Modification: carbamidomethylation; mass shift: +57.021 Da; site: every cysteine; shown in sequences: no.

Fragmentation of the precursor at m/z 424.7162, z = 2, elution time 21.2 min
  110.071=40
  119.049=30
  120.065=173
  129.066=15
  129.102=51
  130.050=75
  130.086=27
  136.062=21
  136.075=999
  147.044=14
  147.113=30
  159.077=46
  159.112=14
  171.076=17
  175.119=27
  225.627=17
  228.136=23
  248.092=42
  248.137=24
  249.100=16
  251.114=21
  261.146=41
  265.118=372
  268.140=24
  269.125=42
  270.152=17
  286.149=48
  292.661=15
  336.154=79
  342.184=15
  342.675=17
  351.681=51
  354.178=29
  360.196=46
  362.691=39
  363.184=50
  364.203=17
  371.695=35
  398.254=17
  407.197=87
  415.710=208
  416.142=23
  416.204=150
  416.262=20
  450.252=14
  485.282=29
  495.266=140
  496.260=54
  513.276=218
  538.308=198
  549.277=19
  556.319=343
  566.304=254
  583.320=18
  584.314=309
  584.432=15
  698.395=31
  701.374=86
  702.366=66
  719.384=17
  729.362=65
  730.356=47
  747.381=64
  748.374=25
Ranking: {"ERLNAYT[-18.0106]": "85%", "none of these": "15%"}
Mods: dehydration on T7
Calculated monoisotopic mass: 847.4188 Da
Bonds covered: 5 of 6
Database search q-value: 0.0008
Residues the ladder does not order: L3-N4
Interpreted peaks: imm. Y 136.08 | int. LN 228.14 | b4-H2O++ 248.14 | y2+ 265.12 | b2-H2O+ 268.14 | b2-NH3+ 269.13 | b2+ 286.15 | b5++ 292.66 | y3+ 336.15 | y6-NH3++ 351.68 | y6++ 360.20 | p-H2O++ 415.71 | p-NH3++ 416.20 | a4+ 485.28 | b4-H2O+ 495.27 | b4-NH3+ 496.26 | b4+ 513.28 | a5+ 556.32 | b5-H2O+ 566.30 | b5+ 584.31 | y6-H2O+ 701.37 | y6-NH3+ 702.37 | y6+ 719.38 | b6-H2O+ 729.36 | b6-NH3+ 730.36 | b6+ 747.38

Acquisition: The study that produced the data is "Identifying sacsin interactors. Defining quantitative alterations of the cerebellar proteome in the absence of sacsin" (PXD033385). The study's record names Homo sapiens and Mus musculus. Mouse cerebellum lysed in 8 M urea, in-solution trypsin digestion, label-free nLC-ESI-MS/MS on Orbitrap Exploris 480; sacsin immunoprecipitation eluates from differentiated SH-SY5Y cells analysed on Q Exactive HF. Sample details: strain: C57BL/6; material: cerebellum; genotype: wild type; extract: whole tissue lysate (8 M urea); method: Orbitrap Exploris 480. The peptides result from digestion with trypsin. Acquired with HCD fragmentation.